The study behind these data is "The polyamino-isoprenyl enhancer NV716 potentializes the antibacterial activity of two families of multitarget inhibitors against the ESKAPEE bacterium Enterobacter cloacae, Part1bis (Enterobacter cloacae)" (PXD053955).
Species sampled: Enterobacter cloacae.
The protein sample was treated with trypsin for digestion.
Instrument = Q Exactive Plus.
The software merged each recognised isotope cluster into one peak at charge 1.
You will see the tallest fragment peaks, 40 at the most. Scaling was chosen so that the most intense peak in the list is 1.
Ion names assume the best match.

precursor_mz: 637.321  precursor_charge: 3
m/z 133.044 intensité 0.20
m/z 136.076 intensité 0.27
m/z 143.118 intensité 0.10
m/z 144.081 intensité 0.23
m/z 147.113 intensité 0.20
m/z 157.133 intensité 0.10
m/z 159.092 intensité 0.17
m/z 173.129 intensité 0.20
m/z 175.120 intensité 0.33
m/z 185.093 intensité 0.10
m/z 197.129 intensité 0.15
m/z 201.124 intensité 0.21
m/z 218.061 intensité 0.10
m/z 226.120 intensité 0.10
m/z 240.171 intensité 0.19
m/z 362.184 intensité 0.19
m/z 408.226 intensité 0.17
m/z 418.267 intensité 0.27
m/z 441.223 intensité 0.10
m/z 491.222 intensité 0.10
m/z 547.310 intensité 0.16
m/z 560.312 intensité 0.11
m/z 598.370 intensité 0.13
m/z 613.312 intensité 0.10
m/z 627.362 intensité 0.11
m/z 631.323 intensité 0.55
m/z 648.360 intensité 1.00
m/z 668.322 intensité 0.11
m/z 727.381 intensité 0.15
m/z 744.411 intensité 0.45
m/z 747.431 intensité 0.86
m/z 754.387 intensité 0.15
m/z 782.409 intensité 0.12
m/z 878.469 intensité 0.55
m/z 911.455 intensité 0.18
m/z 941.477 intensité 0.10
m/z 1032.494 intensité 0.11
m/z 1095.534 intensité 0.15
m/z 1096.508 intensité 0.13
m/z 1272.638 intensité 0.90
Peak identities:
m/z 147.113: y1
m/z 418.267: y4
m/z 547.310: y5
m/z 648.360: y6
m/z 747.431: y7
m/z 878.469: y8
m/z 1095.534: y10
m/z 185.093: b2
m/z 631.323: b6
m/z 744.411: b7
m/z 408.226: b8++
m/z 1032.494: b10
m/z 201.124: y4-NH3++
m/z 613.312: b6-H2O
m/z 727.381: b7-NH3
m/z 218.061: int(GC(+57.02))
m/z 133.044: immonium C(cam)
Peptide call: SPK(+43.01)FGAIAGC(+57.02)MVTEGTIK
ID confidence: 65%
Not ruled out: (+43.01)-SPKFGAIAGC(+57.02)MVTEGTIK [10%]
Observed mass: 1908.941 Da